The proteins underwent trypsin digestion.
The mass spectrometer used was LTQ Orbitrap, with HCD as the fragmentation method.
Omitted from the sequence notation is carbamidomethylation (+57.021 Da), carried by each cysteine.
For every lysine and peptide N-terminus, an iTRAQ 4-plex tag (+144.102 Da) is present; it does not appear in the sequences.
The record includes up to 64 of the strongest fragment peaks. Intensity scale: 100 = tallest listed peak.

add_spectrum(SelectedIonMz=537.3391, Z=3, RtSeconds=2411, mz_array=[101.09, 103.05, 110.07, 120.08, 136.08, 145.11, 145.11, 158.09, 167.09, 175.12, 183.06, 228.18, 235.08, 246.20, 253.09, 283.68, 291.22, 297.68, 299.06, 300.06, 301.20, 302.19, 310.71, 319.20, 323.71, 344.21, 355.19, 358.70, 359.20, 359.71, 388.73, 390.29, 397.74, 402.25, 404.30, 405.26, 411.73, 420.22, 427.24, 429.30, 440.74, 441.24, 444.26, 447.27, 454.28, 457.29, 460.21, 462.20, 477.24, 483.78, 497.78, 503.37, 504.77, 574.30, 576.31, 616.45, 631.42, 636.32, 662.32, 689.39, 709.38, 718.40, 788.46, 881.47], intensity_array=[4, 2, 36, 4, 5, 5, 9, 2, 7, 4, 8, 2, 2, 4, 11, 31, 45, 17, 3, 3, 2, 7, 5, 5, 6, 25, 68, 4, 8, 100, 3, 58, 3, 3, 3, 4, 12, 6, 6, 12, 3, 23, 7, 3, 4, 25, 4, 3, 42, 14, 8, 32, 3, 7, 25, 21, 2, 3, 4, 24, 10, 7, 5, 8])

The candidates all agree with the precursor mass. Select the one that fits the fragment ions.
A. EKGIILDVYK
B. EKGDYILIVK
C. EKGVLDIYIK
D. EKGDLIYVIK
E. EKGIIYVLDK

Which one? B, EKGDYILIVK. Matches among the b and y ions: 3 for A, 10 for B, 3 for C, 6 for D and 2 for E.

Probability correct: 90%
Fragment matches: 359.71 b4++; 390.29 y2; 291.22 y1; 503.37 y3; 441.24 b5++; 616.45 y4; 497.78 b6++; 881.47 b5; 718.40 b4; 302.19 b3++; 136.08 immonium Y